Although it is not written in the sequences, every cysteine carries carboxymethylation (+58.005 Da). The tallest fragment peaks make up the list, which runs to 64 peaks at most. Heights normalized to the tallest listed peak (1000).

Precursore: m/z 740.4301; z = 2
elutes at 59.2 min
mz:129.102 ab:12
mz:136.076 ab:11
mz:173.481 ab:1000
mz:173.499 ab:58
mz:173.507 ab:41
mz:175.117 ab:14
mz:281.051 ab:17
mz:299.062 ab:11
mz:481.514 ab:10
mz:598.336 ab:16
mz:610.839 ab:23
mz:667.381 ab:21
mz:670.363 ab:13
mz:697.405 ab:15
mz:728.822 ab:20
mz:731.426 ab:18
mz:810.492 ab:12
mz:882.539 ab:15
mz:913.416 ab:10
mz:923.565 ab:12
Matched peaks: 598.336 = y6, 697.405 = y7, 810.492 = y8, 923.565 = y9, 882.539 = b8, 610.839 = b12^2, 667.381 = b13^2, 129.102 = y1-H2O, 731.426 = precursor-H2O^2
Putative IDs:
- KGLEELLVGGSHLK (0.90)
Mass error: -0.0 ppm | Cleavages seen: 6 of 13 | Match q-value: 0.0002 | Precursor neutral mass: 1478.846 Da | Order not fixed by the main ion series: K1-E5, G9-H12

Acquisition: organism=Sus scrofa. Sample conditions: material: small intestinal submucosa; treatment: decellularized (commercial). The proteins were cleaved with trypsin. The experiment used Orbitrap Fusion as its mass spectrometer.